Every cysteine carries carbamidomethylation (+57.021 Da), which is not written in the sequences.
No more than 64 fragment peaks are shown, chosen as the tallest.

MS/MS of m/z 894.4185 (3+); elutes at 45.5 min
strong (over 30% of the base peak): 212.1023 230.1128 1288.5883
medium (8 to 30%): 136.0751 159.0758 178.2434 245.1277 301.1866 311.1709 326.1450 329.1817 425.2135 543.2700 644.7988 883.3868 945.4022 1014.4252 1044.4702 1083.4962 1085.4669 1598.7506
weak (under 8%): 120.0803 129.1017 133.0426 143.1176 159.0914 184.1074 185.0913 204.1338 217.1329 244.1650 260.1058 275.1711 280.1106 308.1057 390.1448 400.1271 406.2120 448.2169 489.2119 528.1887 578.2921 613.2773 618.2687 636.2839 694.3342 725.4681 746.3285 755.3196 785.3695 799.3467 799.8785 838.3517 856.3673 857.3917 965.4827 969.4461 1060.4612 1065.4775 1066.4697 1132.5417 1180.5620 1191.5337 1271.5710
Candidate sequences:
  TGAVCFYGINPNVPFVCNQHMAGK, 0.99
Modifications: only the fixed ones; Chemical formula: C118H177N33O33S3; Theoretical neutral mass: 2680.2349 Da; Share of listed intensity explained: 82%; Bond coverage: 19 of 23; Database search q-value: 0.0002; Measured neutral mass: 2680.234 Da
Marked peaks:
| m/z | ion |
|---|---|
| 120.0803 | Imm-F |
| 129.1017 | y1-H2O |
| 133.0426 | Imm-C(cam) |
| 136.0751 | Imm-Y |
| 159.0758 | b2 |
| 204.1338 | y2 |
| 212.1023 | b3-H2O |
| 217.1329 | PF-CO internal |
| 230.1128 | b3 |
| 245.1277 | PF internal |
| 260.1058 | VC internal |
| 275.1711 | y3 |
| 280.1106 | CF-CO internal |
| 301.1866 | a4 |
| 308.1057 | CF internal |
| 311.1709 | b4-H2O |
| 326.1450 | NPN internal |
| 329.1817 | b4 |
| 406.2120 | y4 |
| 425.2135 | NPNV internal |
| 448.2169 | YGIN internal |
| 489.2119 | b5 |
| 528.1887 | CFYG internal |
| 543.2700 | y5 |
| 618.2687 | b6-H2O |
| 636.2839 | b6 |
| 644.7988 | y11(2+) |
| 694.3342 | y12(2+) |
| 746.3285 | PFVCNQ internal |
| 785.3695 | y7 |
| 799.3467 | b7 |
| 799.8785 | y14(2+) |
| 838.3517 | b8-H2O |
| 856.3673 | b8 |
| 945.4022 | y8 |
| 969.4461 | b9 |
| 1044.4702 | y9 |
| 1065.4775 | b10-H2O |
| 1066.4697 | b10-NH3 |
| 1083.4962 | b10 |
| 1191.5337 | y10 |
| 1271.5710 | y11-NH3 |
| 1288.5883 | y11 |
| 1598.7506 | y14 |

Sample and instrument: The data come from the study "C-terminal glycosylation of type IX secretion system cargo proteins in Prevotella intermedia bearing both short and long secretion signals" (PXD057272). organism=Prevotella intermedia ATCC 25611 = DSM 20706. Conditions of this sample: strain: ATCC 25611; medium: brain-heart infusion and tryptic soy broth with hemin, vitamin K and cysteine; time: 24 h growth. Digestion was done with trypsin. Measured on Orbitrap Fusion Lumos (HCD).